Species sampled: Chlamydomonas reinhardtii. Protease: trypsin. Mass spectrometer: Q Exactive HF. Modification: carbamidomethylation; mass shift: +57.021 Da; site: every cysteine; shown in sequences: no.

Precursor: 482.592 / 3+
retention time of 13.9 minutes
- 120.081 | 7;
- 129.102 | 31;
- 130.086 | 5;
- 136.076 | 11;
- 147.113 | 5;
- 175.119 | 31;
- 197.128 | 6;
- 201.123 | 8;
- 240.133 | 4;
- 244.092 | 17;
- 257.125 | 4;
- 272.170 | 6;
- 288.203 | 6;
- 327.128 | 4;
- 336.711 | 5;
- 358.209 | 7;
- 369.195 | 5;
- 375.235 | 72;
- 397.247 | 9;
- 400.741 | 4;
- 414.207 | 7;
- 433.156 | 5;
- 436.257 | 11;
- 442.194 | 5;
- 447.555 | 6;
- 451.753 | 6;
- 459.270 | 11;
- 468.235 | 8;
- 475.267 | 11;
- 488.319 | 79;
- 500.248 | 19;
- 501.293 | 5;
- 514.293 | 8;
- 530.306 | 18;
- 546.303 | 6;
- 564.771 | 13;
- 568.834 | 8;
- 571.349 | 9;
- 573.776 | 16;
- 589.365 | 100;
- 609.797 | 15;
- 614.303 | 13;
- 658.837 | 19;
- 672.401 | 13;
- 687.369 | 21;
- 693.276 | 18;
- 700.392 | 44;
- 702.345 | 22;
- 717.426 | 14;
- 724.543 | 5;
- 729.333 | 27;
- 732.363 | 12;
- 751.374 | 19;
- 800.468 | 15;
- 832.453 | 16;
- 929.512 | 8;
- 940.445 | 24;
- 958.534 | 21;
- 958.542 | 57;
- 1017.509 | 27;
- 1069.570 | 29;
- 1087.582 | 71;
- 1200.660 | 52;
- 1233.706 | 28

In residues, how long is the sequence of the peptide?
12 residues in total.

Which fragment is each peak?
175.12 is y(1), 288.20 is y(2), 375.24 is y(3), 488.32 is y(4), 589.37 is y(5), 717.43 is y(6), 832.45 is y(7), 358.21 is y(3)-NH3, 700.39 is y(6)-NH3, 940.45 is b(8)-H2O

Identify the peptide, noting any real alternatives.
IKDEQDQTLSLR
Confidence: very high, 99%

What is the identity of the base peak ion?
The ion observed at m/z 589.365 is y(5). It represents the last 5 residues (TLSLR), charge 1+.

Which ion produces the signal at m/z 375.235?
That peak, m/z 375.235, is y(3): the last 3 residues (SLR), charge 1+.

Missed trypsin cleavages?
Uncut after K2; total 1.

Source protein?
Succinate dehydrogenase [ubiquinone] iron-sulfur subunit, mitochondrial (CHLRE_06g264200v5, A8HX04), residues 96 to 107.